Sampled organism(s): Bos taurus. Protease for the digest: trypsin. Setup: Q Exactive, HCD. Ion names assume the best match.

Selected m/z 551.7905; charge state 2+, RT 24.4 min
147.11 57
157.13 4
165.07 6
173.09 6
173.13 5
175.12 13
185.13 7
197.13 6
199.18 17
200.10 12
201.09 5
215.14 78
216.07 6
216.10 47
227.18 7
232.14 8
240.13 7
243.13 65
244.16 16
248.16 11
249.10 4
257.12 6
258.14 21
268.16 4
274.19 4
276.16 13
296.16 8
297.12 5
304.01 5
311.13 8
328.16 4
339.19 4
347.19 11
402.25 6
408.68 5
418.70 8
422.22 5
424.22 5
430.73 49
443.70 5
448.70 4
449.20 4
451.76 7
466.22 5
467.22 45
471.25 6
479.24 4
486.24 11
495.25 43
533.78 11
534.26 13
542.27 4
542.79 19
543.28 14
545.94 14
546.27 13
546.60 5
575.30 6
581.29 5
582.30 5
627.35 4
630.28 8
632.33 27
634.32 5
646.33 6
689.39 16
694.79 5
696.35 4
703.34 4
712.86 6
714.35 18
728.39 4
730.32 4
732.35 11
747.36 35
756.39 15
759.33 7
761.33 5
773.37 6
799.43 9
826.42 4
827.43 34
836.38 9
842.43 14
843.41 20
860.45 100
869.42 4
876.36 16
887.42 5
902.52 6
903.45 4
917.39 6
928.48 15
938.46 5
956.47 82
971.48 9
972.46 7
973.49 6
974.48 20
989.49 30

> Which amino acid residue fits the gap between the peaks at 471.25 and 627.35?
Spacing 156.10 -> arginine (R), residue mass 156.10.

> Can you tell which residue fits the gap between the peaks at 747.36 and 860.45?
The two peaks differ by 113.09; this matches leucine or isoleucine (L/I), residue mass 113.08.

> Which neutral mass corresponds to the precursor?
1101.566 Da; that is (m/z − 1.00728) times 2.

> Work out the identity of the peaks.
y1 +K = 147.11, y2 +E = 276.16, y3 +A = 347.19, y5 +RE = 632.33, y6 +D = 747.36, y7 +I = 860.45, y7++ = 430.73, y8 +E = 989.49, y8++ = 495.25, b2 +LE = 243.13, b4 +ID = 471.25, b5 +R = 627.35, b6 +E = 756.39, b7 +A = 827.43, b8 +E = 956.47, y2-H2O = 258.14, y7-H2O = 842.43, y7-NH3++ = 422.22, y8-H2O = 971.48, y8-NH3 = 972.46, y8-H2O++ = 486.24, b8-H2O = 938.46, a2 = 215.14, a6 = 728.39, a7 = 799.43, a8 = 928.48, p-NH3++ = 543.28, internal EA-CO = 173.09, internal EA = 201.09

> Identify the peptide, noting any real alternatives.
LEIDREAEK
Probability correct: 0.99
Not ruled out: none

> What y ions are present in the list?
y1, y2, y3, y5, y6, y7 and y8.